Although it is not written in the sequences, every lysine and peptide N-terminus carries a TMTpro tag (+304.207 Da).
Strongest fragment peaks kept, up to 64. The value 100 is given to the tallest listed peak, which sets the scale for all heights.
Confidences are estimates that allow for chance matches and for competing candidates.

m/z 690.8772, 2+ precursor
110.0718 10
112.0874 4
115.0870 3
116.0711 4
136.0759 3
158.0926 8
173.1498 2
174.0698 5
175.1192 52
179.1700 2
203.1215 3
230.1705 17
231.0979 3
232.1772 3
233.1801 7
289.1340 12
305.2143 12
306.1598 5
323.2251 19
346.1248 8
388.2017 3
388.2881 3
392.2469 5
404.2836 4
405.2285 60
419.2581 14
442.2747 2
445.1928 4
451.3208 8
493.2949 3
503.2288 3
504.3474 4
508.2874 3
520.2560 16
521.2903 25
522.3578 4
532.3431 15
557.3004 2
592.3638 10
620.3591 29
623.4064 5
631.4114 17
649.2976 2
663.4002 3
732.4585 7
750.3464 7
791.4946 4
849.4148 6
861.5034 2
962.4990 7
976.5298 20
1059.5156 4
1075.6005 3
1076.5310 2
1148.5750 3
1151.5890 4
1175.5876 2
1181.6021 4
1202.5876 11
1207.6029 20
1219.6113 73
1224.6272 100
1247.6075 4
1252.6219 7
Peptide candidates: {"NLVTEDVMR": 0.99}
PTMs: only the fixed ones
Elemental formula: C52[13C]7H102N14[15N]2O19S
Calculated monoisotopic mass: 1379.7403 Da
Bonds covered: 8 of 8
Protein: Glucose-6-phosphate isomerase (GPI, P06744)
Residues: 58-66
Species: Homo sapiens
Neutral mass: 1379.740 Da
Order not shown by the fragments: none
Ion assignments: 405.23 -> y3, 175.12 -> y1, 976.53 -> b6, 631.41 -> b3, 520.26 -> y4, 532.34 -> b2, 419.26 -> b1, 305.21 -> tag ion, 289.13 -> y2-NH3, 158.09 -> y1-NH3, 346.12 -> int TED, 732.46 -> b4, 750.35 -> y6, 962.50 -> y8, 849.41 -> y7, 306.16 -> y2, 112.09 -> R-NH3 immonium, 445.19 -> int VTED, 504.35 -> a2, 503.23 -> y4-NH3, 388.20 -> y3-NH3, 1075.60 -> b7, 861.50 -> b5, 649.30 -> y5

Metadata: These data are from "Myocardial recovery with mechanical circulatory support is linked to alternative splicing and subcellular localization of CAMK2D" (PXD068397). The sample was prepared from Homo sapiens. Peptides were produced with trypsin as the protease. The measurements were made on Q Exactive HF-X. Processing: isotope clusters collapsed and converted to charge 1; other peaks left as measured.